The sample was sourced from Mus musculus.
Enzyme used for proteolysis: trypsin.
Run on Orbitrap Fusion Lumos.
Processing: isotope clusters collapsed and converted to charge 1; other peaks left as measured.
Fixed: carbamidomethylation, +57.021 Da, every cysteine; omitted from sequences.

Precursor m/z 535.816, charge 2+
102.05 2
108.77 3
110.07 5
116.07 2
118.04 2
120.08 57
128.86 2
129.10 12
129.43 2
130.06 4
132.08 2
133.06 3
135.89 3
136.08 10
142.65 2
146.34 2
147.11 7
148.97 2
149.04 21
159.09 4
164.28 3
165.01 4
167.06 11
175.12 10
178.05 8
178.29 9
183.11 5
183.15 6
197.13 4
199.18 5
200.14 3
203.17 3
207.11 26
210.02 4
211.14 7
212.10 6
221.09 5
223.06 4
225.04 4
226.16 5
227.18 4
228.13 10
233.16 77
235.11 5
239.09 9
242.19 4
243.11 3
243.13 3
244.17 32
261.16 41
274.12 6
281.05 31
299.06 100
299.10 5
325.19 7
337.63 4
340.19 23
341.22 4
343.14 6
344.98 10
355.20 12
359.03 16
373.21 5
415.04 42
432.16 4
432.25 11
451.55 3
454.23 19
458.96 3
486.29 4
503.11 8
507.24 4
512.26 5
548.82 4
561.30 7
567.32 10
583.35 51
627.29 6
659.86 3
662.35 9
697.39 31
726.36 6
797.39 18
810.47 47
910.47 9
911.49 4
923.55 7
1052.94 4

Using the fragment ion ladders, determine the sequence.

The 2+ precursor ion, m/z 535.816, has neutral mass 1069.617 Da.

y-ion series, C-terminus onward, starting at 19.018 (water plus a proton):
y1 147.11: +128.09 = K
y2 244.17: +97.06 = P
y3 373.21: +129.04 = E
y4 486.29: +113.08 = L/I
y5 583.35: +97.06 = P
y6 697.39: +114.04 = N
y7 810.47: +113.08 = L/I
y8 923.55: +113.08 = L/I
From the last y ion up to MH+: 147.07 = F

The matched peptide reads FLINPLEPK and has a calculated mass of 1069.617 Da. Telling L from I takes more than these masses.

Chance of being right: 0.99
Fragment ions:
ion	m/z
y(1)	147.11
y(2)	244.17
y(3)	373.21
y(4)	486.29
y(5)	583.35
y(6)	697.39
y(7)	810.47
y(8)	923.55
b(2)	261.16
y(1)-H2O	129.10
y(2)-H2O	226.16
y(3)-H2O	355.20
a(2)	233.16
INP internal	325.19
PLE internal	340.19
NPLE internal	454.23
imm(E)	102.05
imm(F)	120.08